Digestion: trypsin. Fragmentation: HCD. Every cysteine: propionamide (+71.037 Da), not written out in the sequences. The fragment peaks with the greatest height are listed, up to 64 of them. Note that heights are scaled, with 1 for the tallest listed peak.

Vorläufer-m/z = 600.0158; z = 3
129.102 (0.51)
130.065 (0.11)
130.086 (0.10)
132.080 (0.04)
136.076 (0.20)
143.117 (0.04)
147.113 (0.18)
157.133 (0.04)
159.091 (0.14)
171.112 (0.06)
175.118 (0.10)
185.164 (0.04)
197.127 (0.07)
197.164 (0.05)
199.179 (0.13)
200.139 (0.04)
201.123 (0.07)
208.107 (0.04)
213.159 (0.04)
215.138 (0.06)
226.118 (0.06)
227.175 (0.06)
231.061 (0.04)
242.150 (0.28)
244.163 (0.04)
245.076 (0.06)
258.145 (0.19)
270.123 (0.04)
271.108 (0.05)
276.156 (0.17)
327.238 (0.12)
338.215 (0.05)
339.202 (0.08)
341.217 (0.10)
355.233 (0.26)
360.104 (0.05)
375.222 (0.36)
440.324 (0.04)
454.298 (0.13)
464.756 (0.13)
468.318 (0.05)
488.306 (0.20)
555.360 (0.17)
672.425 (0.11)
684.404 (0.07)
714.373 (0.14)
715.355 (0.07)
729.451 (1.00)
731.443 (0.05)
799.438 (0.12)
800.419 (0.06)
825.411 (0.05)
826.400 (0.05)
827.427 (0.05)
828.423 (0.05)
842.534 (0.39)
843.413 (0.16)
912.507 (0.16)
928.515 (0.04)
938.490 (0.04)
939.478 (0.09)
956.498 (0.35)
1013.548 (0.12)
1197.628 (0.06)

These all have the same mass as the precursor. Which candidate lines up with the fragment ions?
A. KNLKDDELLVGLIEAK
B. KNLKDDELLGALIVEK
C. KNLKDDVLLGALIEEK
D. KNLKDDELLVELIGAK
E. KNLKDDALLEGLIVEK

Final answer: B, KNLKDDELLGALIVEK. How many b and y ions match? 6 for A, 11 for B, 3 for C, 6 for D and 6 for E.

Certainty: confident
Annotation: y1-H2O at 129.10, y1-NH3 at 130.09, int(LG-CO) at 143.12, y1 at 147.11, int(LG) at 171.11, int(IV-CO) at 185.16, int(LL-CO) at 199.18, int(IV) at 213.16, b2-NH3 at 226.12, int(LL) at 227.18, int(DD) at 231.06, int(LGA) at 242.15, int(DE) at 245.08, y2-H2O at 258.15, y2 at 276.16, b3-H2O at 338.22, b3-NH3 at 339.20, int(LLGA) at 355.23, int(DDE) at 360.10, y3 at 375.22, y4 at 488.31, y6 at 672.43, b6 at 714.37, y7 at 729.45, b7-H2O at 825.41, b7-NH3 at 826.40, y8 at 842.53, b7 at 843.41, b8-H2O at 938.49, b8-NH3 at 939.48, b8 at 956.50, b11 at 1197.63